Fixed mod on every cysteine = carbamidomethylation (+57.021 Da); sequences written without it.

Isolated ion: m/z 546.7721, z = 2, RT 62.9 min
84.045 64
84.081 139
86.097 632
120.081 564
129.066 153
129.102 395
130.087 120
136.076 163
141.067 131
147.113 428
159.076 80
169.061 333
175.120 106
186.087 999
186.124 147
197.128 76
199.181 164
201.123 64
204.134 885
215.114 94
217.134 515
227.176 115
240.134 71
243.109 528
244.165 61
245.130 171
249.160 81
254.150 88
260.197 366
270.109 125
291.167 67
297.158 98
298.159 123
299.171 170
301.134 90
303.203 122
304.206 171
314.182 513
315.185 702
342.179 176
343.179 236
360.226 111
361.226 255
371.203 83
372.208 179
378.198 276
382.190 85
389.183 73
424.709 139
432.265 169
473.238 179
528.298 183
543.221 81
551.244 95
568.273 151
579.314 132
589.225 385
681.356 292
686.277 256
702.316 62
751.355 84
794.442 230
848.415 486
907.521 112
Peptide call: FPPGDFGDIK
Probability: 99%
Other contenders: none
Modifications: none | Elemental formula: C52H73N11O15 | Theoretical neutral mass: 1091.5288 Da | Precursor mass error: +0.8 ppm | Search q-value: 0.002 | Protein: Retinal guanylyl cyclase 2 (Gucy2f, Q5SDA5) | Protein positions: 576-585 | Precursor neutral mass: 1091.530 Da
Labelled peaks: imm. K-NH3 (84.08); imm. L/I (86.10); imm. F (120.08); y1-H2O (129.10); y1-NH3 (130.09); y1 (147.11); a2 (217.13); b2 (245.13); y2 (260.20); int. PGD (270.11); b3 (342.18); y8++ (424.71); y9++ (473.24); y5 (579.31); int. PGDFGD (589.23); y7 (751.36); y8 (848.42)

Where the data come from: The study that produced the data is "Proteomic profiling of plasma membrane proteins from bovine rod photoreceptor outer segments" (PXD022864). Species listed for the study: Bos taurus and Mus musculus. Peptides were produced with trypsin as the protease. Mass spectrometer Q Exactive HF, fragmentation HCD.